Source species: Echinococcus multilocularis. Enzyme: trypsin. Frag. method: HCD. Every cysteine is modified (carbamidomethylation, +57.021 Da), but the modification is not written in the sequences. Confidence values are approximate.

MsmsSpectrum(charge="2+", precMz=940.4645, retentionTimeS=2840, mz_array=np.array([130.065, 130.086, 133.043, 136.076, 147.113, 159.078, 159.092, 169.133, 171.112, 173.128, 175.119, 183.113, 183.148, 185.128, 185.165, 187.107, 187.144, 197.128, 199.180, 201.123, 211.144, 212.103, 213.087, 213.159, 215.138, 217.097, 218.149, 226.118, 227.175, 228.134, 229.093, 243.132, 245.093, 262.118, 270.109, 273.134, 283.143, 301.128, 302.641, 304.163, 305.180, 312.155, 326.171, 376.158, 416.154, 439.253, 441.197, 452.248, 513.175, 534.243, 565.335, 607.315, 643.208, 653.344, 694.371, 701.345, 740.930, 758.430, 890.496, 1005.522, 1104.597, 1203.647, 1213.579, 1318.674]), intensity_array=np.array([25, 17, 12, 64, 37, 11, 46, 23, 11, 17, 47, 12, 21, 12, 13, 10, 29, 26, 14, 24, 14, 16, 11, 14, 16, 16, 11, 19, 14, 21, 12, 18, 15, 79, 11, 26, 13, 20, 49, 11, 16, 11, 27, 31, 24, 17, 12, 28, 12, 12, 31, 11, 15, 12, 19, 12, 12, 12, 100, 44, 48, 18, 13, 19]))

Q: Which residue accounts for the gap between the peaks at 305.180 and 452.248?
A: Between the peaks lies a gap of 147.068, matching phenylalanine (F), for which the residue mass is 147.068.

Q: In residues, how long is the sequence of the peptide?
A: 16 residues in total.

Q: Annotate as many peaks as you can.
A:
ion	m/z
y1 +K	147.113
y2 +A	218.149
y3 +S	305.180
y4 +F	452.248
y5 +L	565.335
y6 +E	694.371
y8 +PV	890.496
y9 +D	1005.522
y10 +V	1104.597
y11 +V	1203.647
y12 +D	1318.674
b2 +FN	262.118
b3 +N	376.158
y1-NH3	130.086
y2-NH3	201.123
b2-NH3	245.093
internal-SA	159.078
internal-PV-CO	169.133
internal-PV	197.128
internal-DP	213.087
internal-EL-CO	215.138
internal-NN	229.093
internal-EL	243.132
internal-NW-CO	273.134
internal-NW	301.128
internal-VDP	312.155
internal-PVE	326.171
internal-NWD	416.154
internal-PVEL	439.253
internal-DPVE	441.197
Imm-W	159.092

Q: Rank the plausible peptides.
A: FNNWDVVDPVELFSAK
Match confidence: high

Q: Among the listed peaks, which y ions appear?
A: y1, y2, y3, y4, y5, y6, y8, y9, y10, y11 and y12.

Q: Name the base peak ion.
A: What appears at m/z 890.496 is y8, namely the last 8 residues (PVELFSAK), charge 1+.

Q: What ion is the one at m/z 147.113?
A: mz=147.113; ion=y1; description=the last residue (K), charge 1+